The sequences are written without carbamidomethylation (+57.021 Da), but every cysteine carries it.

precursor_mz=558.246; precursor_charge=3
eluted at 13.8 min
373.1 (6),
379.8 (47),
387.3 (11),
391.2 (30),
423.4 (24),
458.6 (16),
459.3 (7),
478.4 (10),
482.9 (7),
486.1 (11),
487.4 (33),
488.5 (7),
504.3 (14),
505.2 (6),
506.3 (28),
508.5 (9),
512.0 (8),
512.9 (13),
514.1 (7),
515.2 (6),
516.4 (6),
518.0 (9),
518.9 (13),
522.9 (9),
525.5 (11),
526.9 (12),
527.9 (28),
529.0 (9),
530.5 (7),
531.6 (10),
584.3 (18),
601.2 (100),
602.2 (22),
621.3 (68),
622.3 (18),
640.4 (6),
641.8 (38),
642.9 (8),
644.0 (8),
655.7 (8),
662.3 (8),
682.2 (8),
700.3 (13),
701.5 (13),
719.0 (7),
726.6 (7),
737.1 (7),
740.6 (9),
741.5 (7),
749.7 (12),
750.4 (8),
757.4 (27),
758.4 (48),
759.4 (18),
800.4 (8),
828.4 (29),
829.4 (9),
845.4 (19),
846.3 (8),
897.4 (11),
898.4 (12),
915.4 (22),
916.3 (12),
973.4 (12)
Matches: {"RDDVDVGASHDDSER": "99%"}
Mods: none | Intensity explained: 64% | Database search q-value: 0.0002 | Measured neutral mass: 1671.716 Da
Matched peaks: b5 at 601.2, y5 at 621.3, y6 at 758.4, b12^2 at 641.8, y9^2 at 487.4, y3 at 391.2, b8 at 828.4, y4 at 506.3, b7 at 757.4, y7^2 at 423.4, b9 at 915.4, b5 isotope at 602.2, y7 at 845.4, y5 isotope at 622.3, b11^2 or b5-NH3 at 584.3, y6 isotope at 759.4, y8^2 or b9^2 at 458.6, y13^2 at 701.5, b6 at 700.3, b14^2 or y14-H2O^2 at 749.7, b10^2 at 526.9, y8-H2O or b9-NH3 at 898.4, y9 at 973.4, b3 at 387.3, b9-H2O at 897.4, b8 isotope at 829.4, y7 isotope at 846.3

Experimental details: organism=Drosophila melanogaster. Conditions of this sample: material: whole larvae; genotype: act-Gal4, Gal80ts > UAS-Ihog-RFP; treatment: RFP-Trap pull-down of Ihog-RFP; time: 18 h transgene expression; extract: RFP-Trap immunoprecipitate. Digest: trypsin. Note that the data were acquired on LTQ Orbitrap Velos with CID fragmentation. Fragments were measured at unit resolution, so match them within 0.5 m/z.